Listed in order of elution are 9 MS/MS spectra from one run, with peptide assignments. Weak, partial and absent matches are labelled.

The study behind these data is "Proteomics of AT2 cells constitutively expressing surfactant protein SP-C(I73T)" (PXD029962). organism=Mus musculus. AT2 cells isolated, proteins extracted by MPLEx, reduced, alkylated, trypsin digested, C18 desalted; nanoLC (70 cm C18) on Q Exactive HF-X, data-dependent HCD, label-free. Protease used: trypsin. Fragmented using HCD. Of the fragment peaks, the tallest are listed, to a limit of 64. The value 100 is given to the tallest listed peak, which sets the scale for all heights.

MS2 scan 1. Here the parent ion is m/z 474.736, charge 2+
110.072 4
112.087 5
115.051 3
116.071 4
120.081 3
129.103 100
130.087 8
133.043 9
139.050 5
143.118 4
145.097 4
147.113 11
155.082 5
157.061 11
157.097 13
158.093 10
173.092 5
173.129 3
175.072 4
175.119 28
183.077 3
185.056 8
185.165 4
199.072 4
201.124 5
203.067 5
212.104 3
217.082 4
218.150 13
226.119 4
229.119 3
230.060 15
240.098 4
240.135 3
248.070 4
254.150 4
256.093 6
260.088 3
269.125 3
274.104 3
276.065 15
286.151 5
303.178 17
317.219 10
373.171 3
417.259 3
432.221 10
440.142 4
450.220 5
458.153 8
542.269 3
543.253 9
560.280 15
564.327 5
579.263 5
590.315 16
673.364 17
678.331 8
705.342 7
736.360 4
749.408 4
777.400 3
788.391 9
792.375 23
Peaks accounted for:
m/z 147.11: y1 +K
m/z 218.15: y2 +A
m/z 317.22: y3 +V
m/z 590.32: y6 +GSE
m/z 705.34: y7 +D
m/z 792.38: y8 +S
m/z 157.10: b2 +GV
m/z 130.09: y1-17
m/z 201.12: y2-17
m/z 226.12: b3-18
m/z 129.10: a2
m/z 256.09: int GSE-18
m/z 260.09: int SDG
m/z 274.10: int GSE
m/z 373.17: int GSEV
Sequence: GVSDGSEVAK, high
Formula: C38H65N11O17
Intensity explained: 41%
Backbone bonds with an ion: 6 of 9
From protein: Adenosine 5'-monophosphoramidase HINT2 (Hint2, Q9D0S9)
Neutral mass: 947.457 Da
Peptide ends: one end was not made by the enzyme

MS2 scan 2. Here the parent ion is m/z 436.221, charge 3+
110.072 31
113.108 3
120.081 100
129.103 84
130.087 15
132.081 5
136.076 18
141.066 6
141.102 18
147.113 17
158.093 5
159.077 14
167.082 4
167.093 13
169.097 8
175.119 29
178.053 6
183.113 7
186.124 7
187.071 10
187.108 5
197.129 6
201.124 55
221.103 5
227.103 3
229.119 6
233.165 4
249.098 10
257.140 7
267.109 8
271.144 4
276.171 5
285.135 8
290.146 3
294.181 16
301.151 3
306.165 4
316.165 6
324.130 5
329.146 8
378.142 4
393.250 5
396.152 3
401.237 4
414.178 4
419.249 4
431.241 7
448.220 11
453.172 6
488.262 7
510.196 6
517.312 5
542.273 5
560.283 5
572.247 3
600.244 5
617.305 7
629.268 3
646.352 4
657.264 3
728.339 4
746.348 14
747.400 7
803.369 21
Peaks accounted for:
m/z 147.11: y1 +K
m/z 294.18: y2 +F
m/z 431.24: y3 +H
m/z 560.28: y4 +E
m/z 746.35: y6 +GE
m/z 448.22: b3 +[Carbamidomethyl]-FKD
m/z 129.10: y1-18
m/z 130.09: y1-17
m/z 276.17: y2-18
m/z 542.27: y4-18
m/z 728.34: y6-18
m/z 316.17: b2-17
m/z 158.09: b2-18^2+
m/z 301.15: b5-17^2+
m/z 378.14: int EEH-18
m/z 396.15: int EEH
m/z 414.18: int EHF
m/z 453.17: int GEEH
m/z 110.07: immonium H
m/z 120.08: immonium F
Sequence: [Carbamidomethyl]-FKDLGEEHFK, low / FK[Carbamidomethyl]DLGEEHFK, very low
Localization is not certain.
Neutral mass: 1305.641 Da

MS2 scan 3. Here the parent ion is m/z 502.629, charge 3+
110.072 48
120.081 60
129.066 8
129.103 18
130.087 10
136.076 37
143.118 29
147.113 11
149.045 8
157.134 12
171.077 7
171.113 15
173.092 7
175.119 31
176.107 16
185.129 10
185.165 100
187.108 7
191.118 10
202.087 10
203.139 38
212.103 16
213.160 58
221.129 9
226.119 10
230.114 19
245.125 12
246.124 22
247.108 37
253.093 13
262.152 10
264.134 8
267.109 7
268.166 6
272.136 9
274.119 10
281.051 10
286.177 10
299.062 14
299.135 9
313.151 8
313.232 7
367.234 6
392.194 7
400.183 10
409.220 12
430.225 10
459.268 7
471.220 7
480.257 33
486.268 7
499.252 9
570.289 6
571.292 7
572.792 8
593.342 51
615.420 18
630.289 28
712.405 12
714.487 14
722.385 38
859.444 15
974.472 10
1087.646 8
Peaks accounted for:
m/z 147.11: y1 +K
m/z 615.42: y5
m/z 714.49: y6 +V
m/z 1087.65: y10
m/z 171.11: b2 +VA
m/z 129.10: y1-18
m/z 130.09: y1-17
m/z 143.12: a2
m/z 120.08: immonium F
Sequence: VAFTGSTQVGK[Carbamidomethyl]LIK, very low
Neutral mass: 1504.865 Da

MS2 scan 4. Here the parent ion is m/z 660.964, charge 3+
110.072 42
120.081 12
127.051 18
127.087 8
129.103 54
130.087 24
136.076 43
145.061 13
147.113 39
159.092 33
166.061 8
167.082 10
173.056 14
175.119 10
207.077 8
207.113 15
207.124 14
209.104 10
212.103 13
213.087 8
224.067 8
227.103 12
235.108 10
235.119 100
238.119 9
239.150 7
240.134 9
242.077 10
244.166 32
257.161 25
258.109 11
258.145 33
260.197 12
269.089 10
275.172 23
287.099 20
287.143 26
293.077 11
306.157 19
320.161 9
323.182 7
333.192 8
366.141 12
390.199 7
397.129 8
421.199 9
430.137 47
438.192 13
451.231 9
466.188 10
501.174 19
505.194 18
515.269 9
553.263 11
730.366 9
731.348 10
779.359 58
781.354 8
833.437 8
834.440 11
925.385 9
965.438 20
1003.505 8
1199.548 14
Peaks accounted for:
m/z 147.11: y1 +K
m/z 275.17: y2 +Q
m/z 390.20: y3 +D
m/z 553.26: y4 +Y
m/z 779.36: y6 +PE
m/z 965.44: y7 +W
m/z 1199.55: y9 +PH
m/z 173.06: b2 +N[Deamidated]G
m/z 287.10: b3 +N
m/z 129.10: y1-18
m/z 130.09: y1-17
m/z 257.16: y2-18
m/z 258.15: y2-17
m/z 269.09: b3-18
m/z 366.14: b4-18
m/z 145.06: a2
m/z 421.20: int PHW
m/z 505.19: int PEYD
m/z 110.07: immonium H
m/z 136.08: immonium Y
m/z 159.09: immonium W
Sequence: N[Deamidated]GNPNGGGLPHWPEYDQK, fairly high
Formula: C87H121N25O29
Intensity explained: 46%
Backbone bonds with an ion: 9 of 17
From protein: Carboxylesterase 1D (Ces1d, Q8VCT4)
Neutral mass: 1979.870 Da

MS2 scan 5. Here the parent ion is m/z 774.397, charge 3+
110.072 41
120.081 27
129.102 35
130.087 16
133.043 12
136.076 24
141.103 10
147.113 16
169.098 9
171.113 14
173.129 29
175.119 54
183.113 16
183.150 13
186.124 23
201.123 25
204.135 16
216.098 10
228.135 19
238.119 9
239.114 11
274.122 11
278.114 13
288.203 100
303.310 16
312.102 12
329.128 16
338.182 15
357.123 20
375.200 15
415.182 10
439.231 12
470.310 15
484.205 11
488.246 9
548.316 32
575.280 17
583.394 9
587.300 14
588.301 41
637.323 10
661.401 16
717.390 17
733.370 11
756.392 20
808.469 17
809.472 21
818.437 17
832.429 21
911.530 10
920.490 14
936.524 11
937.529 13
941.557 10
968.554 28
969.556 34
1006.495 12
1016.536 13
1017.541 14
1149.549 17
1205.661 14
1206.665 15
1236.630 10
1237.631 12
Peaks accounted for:
m/z 175.12: y1 +R
m/z 488.25: y4 +PSE
m/z 575.28: y5 +S
m/z 1006.50: y9
m/z 171.11: b2 +VA
m/z 228.14: b3 +G
m/z 733.37: b7
m/z 832.43: b8 +V
m/z 587.30: b11^2+ +INN
m/z 110.07: immonium H
m/z 120.08: immonium F
Sequence: VAGH[Carbamidomethyl]PDVVINNAAGNFISPSER, very low / [Carbamidomethyl]-VAGHPDVVINNAAGNFISPSER, very low
Localization is not certain.
Neutral mass: 2320.169 Da

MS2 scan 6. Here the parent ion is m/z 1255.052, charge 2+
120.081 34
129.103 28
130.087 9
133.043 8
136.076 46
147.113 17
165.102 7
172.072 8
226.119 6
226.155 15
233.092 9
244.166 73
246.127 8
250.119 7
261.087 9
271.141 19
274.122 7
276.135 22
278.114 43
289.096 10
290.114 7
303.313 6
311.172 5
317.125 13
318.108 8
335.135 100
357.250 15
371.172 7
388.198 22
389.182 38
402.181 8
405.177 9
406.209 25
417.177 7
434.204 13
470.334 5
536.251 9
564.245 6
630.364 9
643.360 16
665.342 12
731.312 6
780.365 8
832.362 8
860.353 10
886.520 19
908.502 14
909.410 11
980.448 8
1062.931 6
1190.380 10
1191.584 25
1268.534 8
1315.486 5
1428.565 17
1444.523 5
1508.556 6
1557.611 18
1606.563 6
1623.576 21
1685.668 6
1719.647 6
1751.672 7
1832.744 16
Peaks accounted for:
m/z 147.11: y1 +K
m/z 244.17: y2 +P
m/z 357.25: y3 +L
m/z 470.33: y4 +L
m/z 630.36: y5 +C[Carbamidomethyl]
m/z 886.52: y8 +KGA
m/z 665.34: y12^2+
m/z 278.11: b2 +YN
m/z 335.14: b3 +G
m/z 434.20: b4 +V
m/z 860.35: b7 +FQE[Cation:Na]
m/z 1508.56: b12
m/z 1623.58: b13 +D
m/z 1751.67: b14 +K
m/z 129.10: y1-18
m/z 130.09: y1-17
m/z 226.16: y2-18
m/z 261.09: b2-17
m/z 317.13: b3-18
m/z 318.11: b3-17
m/z 417.18: b4-17
m/z 564.25: b5-17
m/z 1606.56: b13-17
m/z 250.12: a2
m/z 406.21: a4
m/z 832.36: a7
m/z 172.07: int NG
m/z 246.13: int C[Carbamidomethyl]L-28
m/z 271.14: int NGV
m/z 274.12: int C[Carbamidomethyl]L
m/z 276.14: int FQ
m/z 289.10: int C[Carbamidomethyl]Q
m/z 402.18: int GAC[Carbamidomethyl]L
m/z 120.08: immonium F
m/z 133.04: immonium C(cam)
m/z 136.08: immonium Y
Sequence: YNGVFQEC[Carbamidomethyl]C[Carbamidomethyl]QAEDKGAC[Carbamidomethyl]LLPK and a sodium ion in place of a proton (+21.982 Da), position not fixed by the fragments, fairly high
From protein: Albumin (ALB, P02769)
Neutral mass: 2508.089 Da

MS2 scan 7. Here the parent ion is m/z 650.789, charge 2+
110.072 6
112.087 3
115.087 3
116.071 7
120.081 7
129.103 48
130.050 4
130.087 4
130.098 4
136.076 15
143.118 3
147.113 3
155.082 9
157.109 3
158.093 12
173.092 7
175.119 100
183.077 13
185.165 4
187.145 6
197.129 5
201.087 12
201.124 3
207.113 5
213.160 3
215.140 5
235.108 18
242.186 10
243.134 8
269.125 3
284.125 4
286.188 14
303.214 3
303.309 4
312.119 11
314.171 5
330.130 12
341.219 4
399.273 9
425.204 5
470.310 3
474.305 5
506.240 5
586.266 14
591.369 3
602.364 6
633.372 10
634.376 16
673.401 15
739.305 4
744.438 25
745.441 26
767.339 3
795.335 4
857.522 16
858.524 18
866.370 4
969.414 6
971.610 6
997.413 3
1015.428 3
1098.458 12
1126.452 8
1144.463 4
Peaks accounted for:
m/z 175.12: y1 +R
m/z 506.24: y4 +AME
m/z 586.27: y10^2+
m/z 795.34: b7
m/z 866.37: b8 +A
m/z 997.41: b9 +M
m/z 1126.45: b10 +E
m/z 157.11: y1-18
m/z 158.09: y1-17
m/z 739.31: y6-17
m/z 767.34: a7
m/z 969.41: a9
m/z 1098.46: a10
m/z 112.09: immonium R-17
Sequence: EGMNIVEAMER and a sodium ion in place of a proton (+21.982 Da), position not fixed by the fragments, low / REHC[Carbamidomethyl]GASC[Carbamidomethyl]PAR, very low
More than one peptide fits the precursor and some of the fragments.
Neutral mass: 1299.563 Da

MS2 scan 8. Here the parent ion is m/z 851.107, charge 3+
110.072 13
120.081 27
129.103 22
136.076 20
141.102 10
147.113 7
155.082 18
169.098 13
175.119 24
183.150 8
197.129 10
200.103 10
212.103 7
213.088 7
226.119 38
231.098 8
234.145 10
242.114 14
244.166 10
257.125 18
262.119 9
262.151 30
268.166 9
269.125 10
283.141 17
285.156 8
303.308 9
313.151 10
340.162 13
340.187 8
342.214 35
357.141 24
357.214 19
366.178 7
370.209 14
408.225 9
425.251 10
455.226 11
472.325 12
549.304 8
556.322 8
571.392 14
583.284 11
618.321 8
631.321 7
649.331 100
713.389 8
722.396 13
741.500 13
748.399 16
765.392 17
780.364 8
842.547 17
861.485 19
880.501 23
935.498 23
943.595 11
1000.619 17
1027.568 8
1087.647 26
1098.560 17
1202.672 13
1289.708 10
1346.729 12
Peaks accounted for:
m/z 147.11: y1 +K
m/z 234.15: y2 +S
m/z 649.33: y6
m/z 748.40: y7 +V
m/z 861.49: y8 +L
m/z 935.50: y19^2+
m/z 200.10: b3 +AGA
m/z 257.13: b4 +G
m/z 370.21: b5 +L
m/z 129.10: y1-18
m/z 631.32: y6-18
m/z 342.21: a5
m/z 268.17: int GLP
m/z 269.13: int PNG
m/z 283.14: int PAN
m/z 285.16: int NGI
m/z 313.15: int PQS
m/z 340.16: int PANG
m/z 455.23: int PQSAA
m/z 583.28: int PQSAAQ
m/z 120.08: immonium F
Sequence: AGAGLPQSAAQQSAPANGILVPNGFSK, fairly high
Formula: C111H179N33O36
Intensity explained: 40%
Backbone bonds with an ion: 9 of 26
From protein: Interferon regulatory factor 2-binding protein 2 (Irf2bp2, E9Q1P8)
Neutral mass: 2550.299 Da

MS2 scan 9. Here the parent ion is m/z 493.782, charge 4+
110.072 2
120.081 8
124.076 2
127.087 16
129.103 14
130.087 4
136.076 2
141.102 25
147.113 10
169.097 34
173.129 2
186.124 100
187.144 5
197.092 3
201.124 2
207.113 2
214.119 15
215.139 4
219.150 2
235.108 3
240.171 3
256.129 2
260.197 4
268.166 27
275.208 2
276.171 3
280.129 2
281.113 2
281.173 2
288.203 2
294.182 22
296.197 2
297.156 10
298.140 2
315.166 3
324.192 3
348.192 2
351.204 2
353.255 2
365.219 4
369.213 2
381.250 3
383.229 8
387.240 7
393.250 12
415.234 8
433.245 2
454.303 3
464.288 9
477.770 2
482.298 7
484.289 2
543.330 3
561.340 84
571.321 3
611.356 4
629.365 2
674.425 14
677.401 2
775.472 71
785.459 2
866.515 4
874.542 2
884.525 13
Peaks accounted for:
m/z 147.11: y1 +K
m/z 260.20: y2 +I
m/z 561.34: y5 +GPF
m/z 281.17: y5^2+
m/z 674.43: y6 +I
m/z 454.30: b4
m/z 129.10: y1-18
m/z 130.09: y1-17
m/z 324.19: b3-17
m/z 268.17: int IGP
m/z 415.23: int IGPF
m/z 120.08: immonium F
Sequence: NLLLAREGIDSDIGPFIK isolated at M+1, fairly high
Formula: C89H147N23O27
Intensity explained: 29%
Backbone bonds with an ion: 5 of 17
Neutral mass: 1971.099 Da (M+1 peak)